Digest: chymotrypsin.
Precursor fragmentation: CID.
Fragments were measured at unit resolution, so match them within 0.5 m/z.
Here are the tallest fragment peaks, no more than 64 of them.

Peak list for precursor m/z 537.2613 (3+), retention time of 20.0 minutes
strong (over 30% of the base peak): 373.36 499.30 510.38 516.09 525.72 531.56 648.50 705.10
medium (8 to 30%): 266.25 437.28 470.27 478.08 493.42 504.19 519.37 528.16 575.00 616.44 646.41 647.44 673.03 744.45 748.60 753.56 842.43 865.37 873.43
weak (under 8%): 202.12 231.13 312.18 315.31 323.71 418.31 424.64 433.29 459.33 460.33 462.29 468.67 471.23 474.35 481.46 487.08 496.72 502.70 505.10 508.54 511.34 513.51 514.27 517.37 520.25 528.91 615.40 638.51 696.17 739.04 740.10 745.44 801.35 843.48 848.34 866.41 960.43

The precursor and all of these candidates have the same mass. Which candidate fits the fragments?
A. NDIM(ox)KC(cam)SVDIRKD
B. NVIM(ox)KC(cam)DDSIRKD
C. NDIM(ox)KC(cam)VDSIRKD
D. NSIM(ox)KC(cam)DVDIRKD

Choice D, NSIM(ox)KC(cam)DVDIRKD.

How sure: 99%
Fragment ions: 418.31 = y(3) +RKD, 266.25 = y(4) 2+ +I, 646.41 = y(5) +D, 373.36 = y(6) 2+ +V, 575.00 = y(9) 2+ +KC(cam)D, 648.50 = y(10) 2+ +M(ox), 705.10 = y(11) 2+ +I, 748.60 = y(12) 2+ +S, 499.30 = y(12) 3+, 202.12 = b(2) +NS, 315.31 = b(3) +I, 462.29 = b(4) +M(ox), 865.37 = b(7) +KC(cam)D, 433.29 = b(7) 2+, 739.04 = b(12) 2+, 647.44 = y(5) isotope, 866.41 = b(7) isotope